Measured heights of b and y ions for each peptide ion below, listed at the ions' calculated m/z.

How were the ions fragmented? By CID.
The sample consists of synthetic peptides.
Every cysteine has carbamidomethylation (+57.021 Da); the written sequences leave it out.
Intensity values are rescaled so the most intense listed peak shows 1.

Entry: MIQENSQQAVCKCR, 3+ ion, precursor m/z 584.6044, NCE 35
245.132,0.182 b2
335.150,0.023 y2
373.190,0.091 b3
397.194,0.023 y6 2+
502.233,0.045 b4
525.253,0.045 y8 2+
625.790,0.159 y10 2+
690.311,0.455 y11 2+
754.341,1.000 y12 2+
793.381,0.045 y6
810.883,0.341 y13 2+

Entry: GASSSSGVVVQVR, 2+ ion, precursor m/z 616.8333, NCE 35
175.119,0.030 y1
216.098,0.040 b3
274.187,0.110 y2
303.130,0.040 b4
390.162,0.100 b5
402.246,0.470 y3
422.256,0.020 y8 2+
465.772,0.020 y9 2+
477.194,0.090 b6
501.314,0.640 y4
509.288,0.090 y10 2+
534.215,0.110 b7
552.804,0.180 y11 2+
588.323,0.100 y12 2+
600.383,1.000 y5
633.284,0.170 b8
699.451,0.180 y6
732.352,0.270 b9
756.473,0.480 y7
831.421,0.260 b10
843.505,0.640 y8
930.537,0.280 y9
959.479,0.140 b11
1017.569,0.080 y10
1058.548,0.130 b12
1104.601,0.030 y11

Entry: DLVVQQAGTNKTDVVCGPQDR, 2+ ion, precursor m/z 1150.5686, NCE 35
328.187,0.040 b3
427.255,0.050 b4
515.257,0.080 y4
555.314,0.070 b5
572.279,0.250 y5
573.764,0.040 y10 2+
637.812,0.010 y11 2+
683.372,0.070 b6
694.833,0.020 y12 2+
732.309,0.580 y6
735.383,0.020 b14 2+
745.357,0.020 y13 2+
754.409,0.120 b7
773.868,0.010 y14 2+
784.918,0.020 b15 2+
809.386,0.060 y15 2+
811.431,0.060 b8
831.378,0.550 y7
864.933,0.100 b16 2+
873.415,0.060 y16 2+
893.444,0.020 b17 2+
912.479,0.090 b9
930.446,1.000 y8
937.445,0.080 y17 2+
986.979,0.400 y18 2+
1005.999,0.010 b19 2+
1026.521,0.040 b10
1036.513,0.180 y19 2+
1045.473,0.340 y9
1093.055,0.740 y20 2+
1255.664,0.140 b12
1274.616,0.200 y11
1370.691,0.470 b13
1388.659,0.290 y12
1469.759,0.130 b14
1489.706,0.200 y13
1546.728,0.650 y14
1568.828,0.170 b15
1617.765,0.480 y15
1728.859,0.160 b16
1745.823,0.110 y16
1785.880,0.030 b17
1873.882,0.070 y17
1972.951,0.020 y18

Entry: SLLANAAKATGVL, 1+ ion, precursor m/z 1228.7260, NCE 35
570.325,0.438 b6
588.372,0.438 y6
641.362,0.312 b7
659.409,0.250 y7
730.446,0.125 y8
769.457,0.250 b8
840.494,1.000 b9
844.489,0.125 y9
915.526,0.125 y10
941.541,0.688 b10
998.563,0.125 b11
1028.610,0.125 y11
1097.631,0.812 b12
1141.694,0.062 y12

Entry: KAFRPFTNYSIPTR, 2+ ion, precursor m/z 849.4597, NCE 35
276.167,0.010 y2
347.208,0.020 b3
373.219,0.150 y3
425.725,0.020 y7 2+
476.248,0.080 y8 2+
481.764,0.010 b8 2+
486.303,0.080 y4
503.309,0.290 b4
549.783,0.020 y9 2+
563.296,0.020 b9 2+
573.336,0.060 y5
598.309,0.080 y10 2+
606.812,0.020 b10 2+
663.354,0.030 b11 2+
676.359,0.060 y11 2+
711.880,0.010 b12 2+
736.399,0.090 y6
747.430,0.020 b6
749.894,0.070 y12 2+
762.404,0.030 b13 2+
785.412,0.350 y13 2+
951.489,0.060 y8
962.521,0.040 b8
1098.558,0.040 y9
1125.584,0.040 b9
1195.611,1.000 y10
1212.616,0.050 b10
1325.700,0.370 b11
1523.801,0.060 b13